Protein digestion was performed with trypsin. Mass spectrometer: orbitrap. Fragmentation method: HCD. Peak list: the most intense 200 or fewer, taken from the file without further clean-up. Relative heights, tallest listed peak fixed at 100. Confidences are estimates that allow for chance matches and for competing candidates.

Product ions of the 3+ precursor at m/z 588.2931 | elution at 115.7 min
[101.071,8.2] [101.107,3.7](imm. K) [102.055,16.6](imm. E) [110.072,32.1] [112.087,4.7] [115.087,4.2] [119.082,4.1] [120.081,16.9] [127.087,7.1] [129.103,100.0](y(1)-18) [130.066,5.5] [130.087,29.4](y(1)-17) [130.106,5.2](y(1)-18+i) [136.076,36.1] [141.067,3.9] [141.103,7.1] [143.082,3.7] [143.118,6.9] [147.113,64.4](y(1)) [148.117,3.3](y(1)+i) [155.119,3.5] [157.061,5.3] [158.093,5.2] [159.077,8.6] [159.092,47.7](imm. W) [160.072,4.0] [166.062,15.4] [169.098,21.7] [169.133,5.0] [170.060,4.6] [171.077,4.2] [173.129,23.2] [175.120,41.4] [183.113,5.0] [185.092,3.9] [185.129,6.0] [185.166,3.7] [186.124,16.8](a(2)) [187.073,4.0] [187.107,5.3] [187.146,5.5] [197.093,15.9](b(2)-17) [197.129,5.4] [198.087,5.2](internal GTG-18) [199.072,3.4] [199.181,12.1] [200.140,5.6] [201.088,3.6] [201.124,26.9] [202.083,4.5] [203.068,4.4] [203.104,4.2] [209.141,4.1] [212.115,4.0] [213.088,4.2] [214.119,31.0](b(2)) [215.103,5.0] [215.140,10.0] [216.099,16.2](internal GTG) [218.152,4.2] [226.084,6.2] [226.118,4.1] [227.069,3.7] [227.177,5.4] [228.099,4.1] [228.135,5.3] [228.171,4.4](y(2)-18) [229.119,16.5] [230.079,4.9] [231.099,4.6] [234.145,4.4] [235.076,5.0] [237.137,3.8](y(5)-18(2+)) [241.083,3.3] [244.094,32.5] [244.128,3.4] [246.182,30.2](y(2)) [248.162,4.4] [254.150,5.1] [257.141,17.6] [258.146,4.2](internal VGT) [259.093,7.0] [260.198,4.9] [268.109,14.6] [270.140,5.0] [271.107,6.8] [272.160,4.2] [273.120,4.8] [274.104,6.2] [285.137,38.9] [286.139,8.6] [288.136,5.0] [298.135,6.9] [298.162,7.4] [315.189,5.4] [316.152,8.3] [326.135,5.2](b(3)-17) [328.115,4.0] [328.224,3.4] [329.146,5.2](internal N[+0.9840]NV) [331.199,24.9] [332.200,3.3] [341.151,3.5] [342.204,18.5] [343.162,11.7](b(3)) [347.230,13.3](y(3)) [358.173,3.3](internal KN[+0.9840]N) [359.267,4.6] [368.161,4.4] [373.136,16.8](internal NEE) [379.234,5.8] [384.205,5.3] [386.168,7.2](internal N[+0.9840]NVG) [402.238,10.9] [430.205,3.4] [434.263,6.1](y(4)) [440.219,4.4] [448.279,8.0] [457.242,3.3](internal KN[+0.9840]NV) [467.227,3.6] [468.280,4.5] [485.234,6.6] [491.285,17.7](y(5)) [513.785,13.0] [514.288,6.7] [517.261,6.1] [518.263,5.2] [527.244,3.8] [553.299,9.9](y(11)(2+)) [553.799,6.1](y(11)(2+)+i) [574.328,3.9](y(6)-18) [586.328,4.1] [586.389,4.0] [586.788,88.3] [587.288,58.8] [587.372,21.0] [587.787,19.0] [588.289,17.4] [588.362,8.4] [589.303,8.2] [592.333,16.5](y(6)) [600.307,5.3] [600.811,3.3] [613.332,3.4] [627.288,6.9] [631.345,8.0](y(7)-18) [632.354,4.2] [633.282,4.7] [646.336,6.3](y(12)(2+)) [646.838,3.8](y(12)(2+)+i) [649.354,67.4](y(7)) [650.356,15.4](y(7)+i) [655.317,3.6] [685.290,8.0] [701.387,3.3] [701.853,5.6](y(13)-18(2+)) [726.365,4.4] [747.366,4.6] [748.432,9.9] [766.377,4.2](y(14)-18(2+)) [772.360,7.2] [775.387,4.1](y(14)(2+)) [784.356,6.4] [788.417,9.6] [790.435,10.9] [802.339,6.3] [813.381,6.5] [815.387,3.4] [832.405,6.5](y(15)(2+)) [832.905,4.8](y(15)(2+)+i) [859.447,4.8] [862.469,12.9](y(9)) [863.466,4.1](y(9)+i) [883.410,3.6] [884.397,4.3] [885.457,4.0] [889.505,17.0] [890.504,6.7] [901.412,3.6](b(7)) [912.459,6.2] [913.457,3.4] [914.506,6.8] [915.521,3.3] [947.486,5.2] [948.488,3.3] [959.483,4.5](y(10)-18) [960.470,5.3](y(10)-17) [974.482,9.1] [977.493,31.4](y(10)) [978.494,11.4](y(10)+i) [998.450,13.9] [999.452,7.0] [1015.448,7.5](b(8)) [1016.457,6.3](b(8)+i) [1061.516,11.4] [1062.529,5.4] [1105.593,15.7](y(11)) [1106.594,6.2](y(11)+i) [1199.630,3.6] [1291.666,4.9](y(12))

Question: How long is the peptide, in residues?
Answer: It has 16 residues.

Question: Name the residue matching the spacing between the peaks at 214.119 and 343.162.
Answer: Observed 129.043, residue mass 129.043, matched to glutamate (E).

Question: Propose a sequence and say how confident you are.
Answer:
1. VNEEWKN[+0.9840]NVGTGSTVK (confidence 0.90)
2. VNEEWKNN[+0.9840]VGTGSTVK (confidence 0.10)
The site of the modification is ambiguous.

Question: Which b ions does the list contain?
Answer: b2, b3, b7 and b8.

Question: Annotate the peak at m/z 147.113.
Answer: m/z 147.113 represents y(1), namely the last residue (K), charge 1+.